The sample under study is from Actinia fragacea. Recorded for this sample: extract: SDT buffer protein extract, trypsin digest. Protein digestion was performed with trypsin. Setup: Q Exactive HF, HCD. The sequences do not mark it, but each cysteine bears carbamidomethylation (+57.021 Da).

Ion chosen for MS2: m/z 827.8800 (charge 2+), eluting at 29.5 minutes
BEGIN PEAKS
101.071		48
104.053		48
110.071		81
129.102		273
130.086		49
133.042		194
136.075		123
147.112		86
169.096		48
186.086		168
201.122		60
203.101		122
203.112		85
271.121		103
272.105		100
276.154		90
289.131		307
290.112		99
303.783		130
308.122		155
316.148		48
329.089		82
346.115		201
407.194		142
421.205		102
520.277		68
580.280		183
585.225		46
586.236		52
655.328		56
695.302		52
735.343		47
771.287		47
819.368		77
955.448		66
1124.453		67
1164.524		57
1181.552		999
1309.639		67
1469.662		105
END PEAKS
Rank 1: GQCKPEFLDQYNR, 0.99
Modifications: only the fixed ones | Elemental formula: C71H107N21O23S | Precursor error: -6.9 ppm | Intensity explained: 57% | Bond coverage: 6 of 12 | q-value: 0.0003 | Measured neutral mass: 1653.745 Da | Peptide ends: one end was not made by the enzyme | Order taken from the database: G1-Q2, P5-E6, F7-L8, Q10-R13
Annotation:
ion	m/z
Imm-Q	101.071
Imm-C(cam)	133.042
Imm-Y	136.075
b2	186.086
int CK	289.131
b3-NH3	329.089
b3	346.115
y4	580.280
y10^2	655.328
y5	695.302
y11^2	735.343
precursor-NH3^2	819.368
y7	955.448
y9-NH3	1164.524
y9	1181.552
y10	1309.639
y11	1469.662